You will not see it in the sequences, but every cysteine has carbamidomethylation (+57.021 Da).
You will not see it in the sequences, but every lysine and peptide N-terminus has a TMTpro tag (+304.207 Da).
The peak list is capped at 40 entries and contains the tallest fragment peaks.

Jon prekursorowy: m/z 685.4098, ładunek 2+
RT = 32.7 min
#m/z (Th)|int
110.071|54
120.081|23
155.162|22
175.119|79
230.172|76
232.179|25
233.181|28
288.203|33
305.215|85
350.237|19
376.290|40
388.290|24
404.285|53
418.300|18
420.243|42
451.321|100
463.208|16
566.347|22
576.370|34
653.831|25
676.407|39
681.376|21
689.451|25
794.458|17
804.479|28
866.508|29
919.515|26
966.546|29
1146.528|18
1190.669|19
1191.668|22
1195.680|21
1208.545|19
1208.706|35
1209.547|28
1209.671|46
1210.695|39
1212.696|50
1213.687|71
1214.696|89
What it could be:
* VTAIDDK [high]
Formula: C48[13C]14H106N10[15N]4O19
Precursor mass error: -4.3 ppm
Share of listed intensity explained: 35%
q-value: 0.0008
Protein: Protocadherin Fat 4 (FAT4, Q6V0I7)
Position in protein: 3005-3011
Organism: Homo sapiens
Annotation: intact tag = 305.22; a1 = 376.29; b1 = 404.29; y1 = 451.32; y2 = 566.35; b3 = 576.37; parent-H2O 2+ = 676.41; y3 = 681.38; b4 = 689.45; y4 = 794.46; b5 = 804.48; b6 = 919.52; y6 = 966.55

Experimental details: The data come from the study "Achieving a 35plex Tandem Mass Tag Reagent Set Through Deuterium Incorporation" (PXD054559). Sample species: Homo sapiens. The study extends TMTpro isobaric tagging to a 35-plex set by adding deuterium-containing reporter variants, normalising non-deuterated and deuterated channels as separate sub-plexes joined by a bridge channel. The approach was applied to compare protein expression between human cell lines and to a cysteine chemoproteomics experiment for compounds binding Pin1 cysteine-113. The sample: material: cells. Cleavage enzyme: trypsin. Peptide fragmentation: HCD.